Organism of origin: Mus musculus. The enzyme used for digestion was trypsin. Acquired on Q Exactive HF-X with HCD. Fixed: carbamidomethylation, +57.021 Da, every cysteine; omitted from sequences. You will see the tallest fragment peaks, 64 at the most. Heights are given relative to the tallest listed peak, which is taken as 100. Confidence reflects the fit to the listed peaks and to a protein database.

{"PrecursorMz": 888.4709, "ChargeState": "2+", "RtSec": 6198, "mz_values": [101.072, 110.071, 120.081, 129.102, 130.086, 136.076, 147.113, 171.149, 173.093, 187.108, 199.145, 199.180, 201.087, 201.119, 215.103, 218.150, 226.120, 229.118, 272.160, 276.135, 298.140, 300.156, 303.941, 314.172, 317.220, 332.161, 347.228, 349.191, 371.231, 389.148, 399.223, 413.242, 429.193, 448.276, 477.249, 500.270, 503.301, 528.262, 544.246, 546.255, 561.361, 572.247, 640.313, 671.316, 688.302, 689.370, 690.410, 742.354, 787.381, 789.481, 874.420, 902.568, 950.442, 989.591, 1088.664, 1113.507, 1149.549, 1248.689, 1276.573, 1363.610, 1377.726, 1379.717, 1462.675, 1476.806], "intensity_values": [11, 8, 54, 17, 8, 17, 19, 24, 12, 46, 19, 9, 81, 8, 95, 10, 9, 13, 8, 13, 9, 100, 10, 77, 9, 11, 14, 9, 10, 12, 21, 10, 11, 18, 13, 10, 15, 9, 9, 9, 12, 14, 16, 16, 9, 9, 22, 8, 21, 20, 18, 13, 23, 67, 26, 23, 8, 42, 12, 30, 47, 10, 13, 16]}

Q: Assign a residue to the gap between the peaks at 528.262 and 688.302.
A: The peaks are 160.040 apart, matching cysteine (C) with carbamidomethylation with residue mass 160.031.

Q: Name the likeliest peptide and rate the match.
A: {"AEVVECVSLVELTSLK": 0.90}

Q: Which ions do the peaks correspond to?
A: 147.113 = y1, 347.228 = y3, 448.276 = y4, 561.361 = y5, 690.410 = y6, 789.481 = y7, 902.568 = y8, 989.591 = y9, 1088.664 = y10, 1248.689 = y11, 1377.726 = y12, 689.370 = y12++, 1476.806 = y13, 201.087 = b2, 300.156 = b3, 399.223 = b4, 528.262 = b5, 688.302 = b6, 787.381 = b7, 129.102 = y1-H2O, 130.086 = y1-NH3, 173.093 = a2, 272.160 = a3, 371.231 = a4, 500.270 = a5, 171.149 = int VV-CO, 187.108 = int VS, 199.145 = int VV, 229.118 = int EV, 389.148 = int VEC

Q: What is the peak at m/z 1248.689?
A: The ion at m/z 1248.689 is y11, corresponding to the last 11 residues (CVSLVELTSLK), charge 1+.

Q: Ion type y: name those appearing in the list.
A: y1, y3, y4, y5, y6, y7, y8, y9, y10, y11, y12 and y13.